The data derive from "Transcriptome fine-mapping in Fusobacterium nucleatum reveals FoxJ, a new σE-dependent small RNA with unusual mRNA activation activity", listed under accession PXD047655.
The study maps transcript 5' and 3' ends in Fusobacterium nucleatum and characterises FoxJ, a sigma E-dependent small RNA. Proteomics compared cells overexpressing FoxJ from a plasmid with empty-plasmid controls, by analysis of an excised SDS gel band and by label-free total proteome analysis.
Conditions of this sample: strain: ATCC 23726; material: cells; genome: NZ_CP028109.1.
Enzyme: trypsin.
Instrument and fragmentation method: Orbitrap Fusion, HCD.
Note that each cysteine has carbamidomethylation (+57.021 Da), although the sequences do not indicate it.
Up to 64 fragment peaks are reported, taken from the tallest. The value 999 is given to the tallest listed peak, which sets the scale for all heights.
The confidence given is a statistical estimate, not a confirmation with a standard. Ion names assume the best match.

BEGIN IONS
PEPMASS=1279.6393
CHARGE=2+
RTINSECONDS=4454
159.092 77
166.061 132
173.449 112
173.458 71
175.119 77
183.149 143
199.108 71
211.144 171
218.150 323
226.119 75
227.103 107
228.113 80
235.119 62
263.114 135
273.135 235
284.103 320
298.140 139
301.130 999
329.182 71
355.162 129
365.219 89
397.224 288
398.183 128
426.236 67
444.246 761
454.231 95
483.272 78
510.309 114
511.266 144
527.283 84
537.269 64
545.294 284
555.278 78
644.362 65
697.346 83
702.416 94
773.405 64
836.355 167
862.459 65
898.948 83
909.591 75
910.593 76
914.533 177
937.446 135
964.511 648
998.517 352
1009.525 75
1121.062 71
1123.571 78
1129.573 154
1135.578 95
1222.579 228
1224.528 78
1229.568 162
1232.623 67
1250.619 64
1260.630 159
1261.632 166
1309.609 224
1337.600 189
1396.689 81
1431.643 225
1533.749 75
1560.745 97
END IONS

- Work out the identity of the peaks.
  301.130,b_2
444.246,y_4
998.517,y_9
218.150,y_2
397.224,PIW internal
545.294,y_5
273.135,a_2
211.144,PI internal
1129.573,y_19++
511.266,b_4
183.149,PI-CO internal
298.140,PEA internal
355.162,PQE internal
398.183,b_3
510.309,PIWL internal
227.103,PE internal
1560.745,b_12
1135.578,y_10
454.231,PQEV internal
527.283,y_5-H2O
697.346,b_5
1396.689,y_12
483.272,a_4
555.278,PQEVT internal
159.092,imm. W
226.119,PQ internal
1533.749,y_13
1121.062,y_19-NH3++
329.182,y_3-H2O
199.108,TP internal
426.236,y_4-H2O
644.362,y_6
773.405,y_7
235.119,HP internal

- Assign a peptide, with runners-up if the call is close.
  YHPIWLNTHFNHPQEVTPEAK
Confidence in the match: firm
Alternatives: -